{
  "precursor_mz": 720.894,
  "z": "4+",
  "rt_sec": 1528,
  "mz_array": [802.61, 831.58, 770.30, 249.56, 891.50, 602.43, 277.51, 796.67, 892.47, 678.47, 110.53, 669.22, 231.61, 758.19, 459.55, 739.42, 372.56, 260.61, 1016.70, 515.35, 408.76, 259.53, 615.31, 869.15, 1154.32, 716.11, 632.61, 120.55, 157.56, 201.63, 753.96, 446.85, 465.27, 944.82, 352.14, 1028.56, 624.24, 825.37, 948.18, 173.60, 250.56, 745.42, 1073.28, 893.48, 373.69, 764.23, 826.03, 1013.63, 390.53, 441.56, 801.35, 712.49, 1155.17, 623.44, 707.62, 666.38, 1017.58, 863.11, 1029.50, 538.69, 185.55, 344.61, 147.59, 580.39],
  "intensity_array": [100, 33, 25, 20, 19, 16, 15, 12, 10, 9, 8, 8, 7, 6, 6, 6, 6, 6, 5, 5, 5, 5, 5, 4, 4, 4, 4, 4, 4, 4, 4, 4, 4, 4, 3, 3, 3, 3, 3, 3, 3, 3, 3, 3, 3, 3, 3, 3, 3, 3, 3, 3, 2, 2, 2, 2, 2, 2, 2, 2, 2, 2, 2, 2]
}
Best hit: EFLSPPANHGQLLFTSLHPVQGHILK (0.90)
Modified residues: none
Formula: C134H206N36O35
Order not shown by the fragments: E1-F2, P5-H9, G10-H18, P19-I24
Assigned peaks: 802.61 [y22³⁺]; 831.58 [y23³⁺]; 249.56 [a2]; 891.50 [y8]; 277.51 [b2]; 892.47 [y8 iso1]; 459.55 [b4-H2O]; 260.61 [y2]; 944.82 [y17²⁺]; 390.53 [b3]; 147.59 [y1]

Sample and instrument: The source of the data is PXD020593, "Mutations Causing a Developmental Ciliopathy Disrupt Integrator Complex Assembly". The study's record names Drosophila melanogaster and Homo sapiens. Digested with trypsin. Instrument of acquisition: Orbitrap Fusion. Fragment masses are of low resolution, good to about 0.5 m/z.